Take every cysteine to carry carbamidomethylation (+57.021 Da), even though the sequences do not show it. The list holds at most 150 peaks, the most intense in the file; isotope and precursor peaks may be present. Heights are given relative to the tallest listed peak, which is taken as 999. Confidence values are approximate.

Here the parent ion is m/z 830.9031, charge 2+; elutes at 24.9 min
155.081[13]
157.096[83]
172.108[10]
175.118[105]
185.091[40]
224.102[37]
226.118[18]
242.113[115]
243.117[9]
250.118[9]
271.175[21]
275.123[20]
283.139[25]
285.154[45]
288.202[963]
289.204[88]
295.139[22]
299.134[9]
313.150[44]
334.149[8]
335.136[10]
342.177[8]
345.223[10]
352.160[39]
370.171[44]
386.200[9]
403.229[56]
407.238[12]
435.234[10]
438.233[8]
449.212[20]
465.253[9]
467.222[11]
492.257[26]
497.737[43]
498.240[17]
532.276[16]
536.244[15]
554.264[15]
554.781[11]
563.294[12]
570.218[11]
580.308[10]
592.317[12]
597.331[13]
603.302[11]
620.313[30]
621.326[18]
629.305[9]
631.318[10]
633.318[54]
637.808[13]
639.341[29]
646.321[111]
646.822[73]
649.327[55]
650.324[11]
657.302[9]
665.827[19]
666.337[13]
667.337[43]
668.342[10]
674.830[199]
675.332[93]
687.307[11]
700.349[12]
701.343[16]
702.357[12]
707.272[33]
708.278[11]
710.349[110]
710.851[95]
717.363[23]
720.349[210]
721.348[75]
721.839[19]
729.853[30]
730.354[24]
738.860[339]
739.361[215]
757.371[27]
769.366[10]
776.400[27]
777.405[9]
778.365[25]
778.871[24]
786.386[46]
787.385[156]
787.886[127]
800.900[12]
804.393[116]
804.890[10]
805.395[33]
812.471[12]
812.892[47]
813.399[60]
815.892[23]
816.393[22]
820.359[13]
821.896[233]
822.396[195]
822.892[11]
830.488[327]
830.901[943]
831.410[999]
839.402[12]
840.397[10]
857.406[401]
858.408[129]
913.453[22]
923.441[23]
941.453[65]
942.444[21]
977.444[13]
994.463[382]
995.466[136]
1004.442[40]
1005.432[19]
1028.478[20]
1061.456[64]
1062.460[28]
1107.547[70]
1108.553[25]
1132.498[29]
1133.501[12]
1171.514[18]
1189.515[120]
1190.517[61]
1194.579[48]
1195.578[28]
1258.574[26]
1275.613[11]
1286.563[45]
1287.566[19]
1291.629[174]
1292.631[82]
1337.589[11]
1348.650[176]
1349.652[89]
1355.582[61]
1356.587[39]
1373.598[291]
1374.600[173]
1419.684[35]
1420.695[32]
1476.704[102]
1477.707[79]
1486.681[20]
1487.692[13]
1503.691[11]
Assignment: SPGAGPSLHHSTEDLR (secure, 99%)
PTMs: none
Precursor mass error: -2.9 ppm
Intensity explained: 86%
Cleavages seen: 15 of 15
From protein: Electrogenic sodium bicarbonate cotransporter 4 (SLC4A5, Q9BY07)
Protein positions: 245-260
Organism: Homo sapiens
Observed mass: 1659.792 Da
Assignments:
y1: 175.118
y2: 288.202
y3: 403.229
y4: 532.276
y5: 633.318
y6: 720.349
y7: 857.406
y8: 994.463
y8++: 497.737
y9: 1107.547
y10: 1194.579
y11: 1291.629
y11++: 646.321
y12: 1348.650
y12++: 674.830
y13: 1419.684
y13++: 710.349
y14: 1476.704
y14++: 738.860
y15++: 787.385
b2: 185.091
b3: 242.113
b4: 313.150
b5: 370.171
b6: 467.222
b8: 667.337
b9: 804.393
b10: 941.453
b11: 1028.478
b13: 1258.574
b14: 1373.598
b14++: 687.307
b15: 1486.681
y2-NH3: 271.175
y3-NH3: 386.200
y7-H2O: 839.402
y8-NH3: 977.444
y11-NH3++: 637.808
y12-H2O++: 665.827
y13-H2O++: 701.343
y14-H2O++: 729.853
b3-H2O: 224.102
b4-H2O: 295.139
b5-H2O: 352.160
b6-H2O: 449.212
b7-H2O: 536.244
b8-H2O: 649.327
b9-H2O: 786.386
b10-H2O: 923.441
b14-H2O: 1355.582
a2: 157.096
a4: 285.154
a5: 342.177
a8: 639.341
a9: 776.400
a10: 913.453
prec-H2O++: 821.896
prec++: 830.901
int(PG): 155.081
int(PGA): 226.118
int(HH): 275.123
int(PGAG): 283.139
int(PSLH): 435.234
b3 13C: 243.117
y2 13C: 289.204
y8++ 13C: 498.240
y11++ 13C: 646.822
b8 13C: 668.342
y12++ 13C: 675.332
y13++ 13C: 710.851
y6 13C: 721.348
y14-H2O++ 13C: 730.354
y14++ 13C: 739.361
a9 13C: 777.405
y15++ 13C: 787.886
b9 13C: 805.395
prec-H2O++ 13C: 822.396
prec-H2O++ 13C2: 822.892
prec++ 13C: 831.410
y7 13C: 858.408
y8 13C: 995.466
y9 13C: 1108.553
y10 13C: 1195.578
y11 13C: 1292.631
y12 13C: 1349.652
b14-H2O 13C: 1356.587
b14 13C: 1374.600
y13 13C: 1420.695
y14 13C: 1477.707
b15 13C: 1487.692

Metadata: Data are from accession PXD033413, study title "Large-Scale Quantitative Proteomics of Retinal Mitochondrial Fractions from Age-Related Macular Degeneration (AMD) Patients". The sample comes from Homo sapiens. Conditions of this sample: material: retinal pigment epithelium, organelle-enriched fraction; clinical group: early AMD (Minnesota Grading System stage 2). Enzymatic digestion was performed using trypsin. Source instrument: Orbitrap Fusion Lumos.